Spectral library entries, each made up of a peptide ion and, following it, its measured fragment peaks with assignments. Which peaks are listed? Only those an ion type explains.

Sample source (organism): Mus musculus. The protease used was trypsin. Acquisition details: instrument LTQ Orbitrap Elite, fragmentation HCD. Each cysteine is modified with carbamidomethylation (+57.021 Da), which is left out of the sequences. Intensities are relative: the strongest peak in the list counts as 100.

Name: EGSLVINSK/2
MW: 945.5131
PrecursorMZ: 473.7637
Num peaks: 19
102.054 4 a1
129.102 8 y1-H2O
147.113 7 y1
169.061 6 b2-H2O
173.128 10 internal SL-CO
187.070 6 b2
201.122 4 internal SL
234.144 14 y2
256.094 6 b3-H2O
274.103 5 b3
331.165 5 y3-NH3
348.187 28 y3
369.176 36 b4-H2O
444.242 6 y4-NH3
461.272 100 y4
468.246 13 b5-H2O
560.339 60 y5
673.426 7 y6
760.457 7 y7
Posterior probability: 0.99

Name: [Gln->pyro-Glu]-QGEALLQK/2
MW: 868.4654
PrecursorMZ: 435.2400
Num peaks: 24
101.071 7 immonium Q
102.055 18 immonium E
129.102 25 y1-H2O
130.086 20 y1-NH3
141.065 6 a2
147.113 45 y1
169.061 25 b2
201.086 13 internal EA
242.150 23 internal LQ
257.161 21 y2-H2O
258.144 36 y2-NH3
270.108 12 a3
275.171 27 y2
298.104 65 b3
341.146 13 a4
351.130 16 b4-H2O
369.140 100 b4
388.256 97 y3
454.232 10 a5
482.227 20 b5
484.310 13 y4-NH3
501.339 49 y4
572.378 35 y5
595.313 8 b6
Posterior probability: 0.99

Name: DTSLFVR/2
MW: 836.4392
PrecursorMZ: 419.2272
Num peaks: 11
120.081 43 immonium F
175.119 29 y1
189.087 60 a2
199.071 14 b2-H2O
217.082 22 b2
274.186 17 y2
286.104 17 b3-H2O
302.180 6 y5-H2O++
421.256 63 y3
534.340 35 y4
621.372 100 y5
Posterior probability: 0.95

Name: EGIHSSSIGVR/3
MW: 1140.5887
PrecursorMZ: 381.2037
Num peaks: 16
110.071 6 immonium H
129.102 16 internal GV-CO
157.096 4 internal GV
158.092 5 y1-NH3
175.118 21 y1
225.098 2 internal HS
274.186 4 y2
314.180 4 y3-NH3
331.209 100 y3
419.203 12 b4-H2O
421.726 2 y8++
444.292 14 y4
506.237 12 b5-H2O
531.322 4 y5
593.268 5 b6-H2O
680.300 18 b7-H2O
Posterior probability: 0.99

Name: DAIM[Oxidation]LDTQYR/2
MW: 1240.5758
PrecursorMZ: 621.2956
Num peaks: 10
136.075 42 immonium Y
187.072 27 b2
300.155 24 b3
447.191 24 b4
471.718 29 y7++
528.261 39 y8++
567.298 67 y4
682.319 50 y5
795.399 100 y6
942.437 72 y7
Posterior probability: 0.99